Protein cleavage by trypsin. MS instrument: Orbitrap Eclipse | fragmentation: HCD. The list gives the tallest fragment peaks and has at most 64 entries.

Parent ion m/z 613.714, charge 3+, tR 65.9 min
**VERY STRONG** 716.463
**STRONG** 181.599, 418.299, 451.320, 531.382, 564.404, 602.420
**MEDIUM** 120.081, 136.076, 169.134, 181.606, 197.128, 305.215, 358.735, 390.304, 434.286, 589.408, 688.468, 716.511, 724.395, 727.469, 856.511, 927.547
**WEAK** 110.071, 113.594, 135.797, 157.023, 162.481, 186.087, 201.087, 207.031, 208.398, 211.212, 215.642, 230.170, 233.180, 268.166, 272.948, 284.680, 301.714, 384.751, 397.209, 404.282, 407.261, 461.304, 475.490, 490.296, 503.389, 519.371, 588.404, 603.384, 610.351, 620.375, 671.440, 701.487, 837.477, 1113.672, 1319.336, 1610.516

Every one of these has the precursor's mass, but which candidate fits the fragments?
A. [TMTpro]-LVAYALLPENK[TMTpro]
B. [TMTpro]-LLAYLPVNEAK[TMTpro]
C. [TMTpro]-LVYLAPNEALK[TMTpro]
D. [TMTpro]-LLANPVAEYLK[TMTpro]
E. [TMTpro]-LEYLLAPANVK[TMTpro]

[TMTpro]-LLANPVAEYLK[TMTpro] (D). Match counts for b and y ions: 3 for A, 4 for B, 3 for C, 9 for D and 2 for E.

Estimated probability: 99%
Ion assignments: [(136.076, "imm. Y"), (169.134, "int PV-CO"), (186.087, "int AN"), (197.128, "int PV"), (201.087, "int AE"), (268.166, "int PVA"), (305.215, "whole tag"), (390.304, "a1"), (397.209, "int PVAE"), (418.299, "b1"), (451.320, "y1"), (503.389, "a2"), (531.382, "b2"), (564.404, "y2"), (602.420, "b3"), (610.351, "y8-H2O^2"), (688.468, "a4"), (716.463, "b4"), (727.469, "y3"), (856.511, "y4"), (927.547, "y5")]